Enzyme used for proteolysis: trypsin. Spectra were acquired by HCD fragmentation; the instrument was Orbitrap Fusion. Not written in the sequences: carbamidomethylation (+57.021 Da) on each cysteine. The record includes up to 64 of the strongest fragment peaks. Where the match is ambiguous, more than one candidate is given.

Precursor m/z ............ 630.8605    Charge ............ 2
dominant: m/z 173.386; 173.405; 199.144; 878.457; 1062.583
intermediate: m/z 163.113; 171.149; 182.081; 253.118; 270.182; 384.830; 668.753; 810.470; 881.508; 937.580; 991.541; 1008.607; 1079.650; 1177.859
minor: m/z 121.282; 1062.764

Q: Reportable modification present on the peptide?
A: No, nothing to report.

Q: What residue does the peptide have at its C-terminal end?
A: Tyrosine (Y).

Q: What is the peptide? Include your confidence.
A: VVAIGRPLMAAY (confidence 99%)

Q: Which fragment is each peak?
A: 1062.58 y10, 878.46 y8, 199.14 b2, 171.15 a2, 1008.61 b10, 991.54 y9, 270.18 b3, 182.08 y1, 937.58 b9, 1079.65 b11, 253.12 y2

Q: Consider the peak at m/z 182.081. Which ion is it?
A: That peak, m/z 182.081, is y1: the last residue (Y), charge 1+.

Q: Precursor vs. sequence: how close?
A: The deviation from the calculated m/z of 630.8603 is +0.3 ppm.

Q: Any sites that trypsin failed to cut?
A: No, none.